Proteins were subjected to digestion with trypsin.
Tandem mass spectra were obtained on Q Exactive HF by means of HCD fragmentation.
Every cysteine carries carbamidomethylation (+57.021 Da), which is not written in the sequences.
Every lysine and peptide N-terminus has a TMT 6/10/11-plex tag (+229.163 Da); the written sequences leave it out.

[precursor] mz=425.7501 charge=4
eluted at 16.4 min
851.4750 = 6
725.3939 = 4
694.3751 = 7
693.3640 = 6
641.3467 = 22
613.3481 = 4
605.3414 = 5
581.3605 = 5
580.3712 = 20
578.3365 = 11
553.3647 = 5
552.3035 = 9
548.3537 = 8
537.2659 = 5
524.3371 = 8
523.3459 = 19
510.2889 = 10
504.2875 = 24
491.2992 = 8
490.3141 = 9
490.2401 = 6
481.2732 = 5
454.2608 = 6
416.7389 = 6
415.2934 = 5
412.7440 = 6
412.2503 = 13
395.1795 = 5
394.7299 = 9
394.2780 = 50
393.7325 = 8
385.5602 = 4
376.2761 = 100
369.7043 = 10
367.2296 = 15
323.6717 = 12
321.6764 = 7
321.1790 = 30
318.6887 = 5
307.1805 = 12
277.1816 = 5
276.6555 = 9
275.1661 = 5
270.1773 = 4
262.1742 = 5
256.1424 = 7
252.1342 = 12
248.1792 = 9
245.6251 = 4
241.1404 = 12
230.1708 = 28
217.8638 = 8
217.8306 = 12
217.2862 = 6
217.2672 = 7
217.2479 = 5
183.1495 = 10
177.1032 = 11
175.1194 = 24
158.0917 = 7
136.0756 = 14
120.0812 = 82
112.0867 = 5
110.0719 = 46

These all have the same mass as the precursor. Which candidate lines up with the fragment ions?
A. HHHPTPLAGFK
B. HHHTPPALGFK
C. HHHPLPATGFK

Answer: C
For the b and y ions, the match counts are 9 for A, 8 for B and 11 for C.

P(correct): 99%
Peak labels: {"110.0719": "imm. H", "120.0812": "imm. F", "230.1708": "whole tag", "262.1742": "y2^2", "321.1790": "b3^2", "367.2296": "b1", "369.7043": "b4^2", "376.2761": "y1", "416.7389": "y6-17^2", "504.2875": "b2", "510.2889": "b7^2", "523.3459": "y2", "580.3712": "y3", "613.3481": "a3", "641.3467": "b3", "851.4750": "b5"}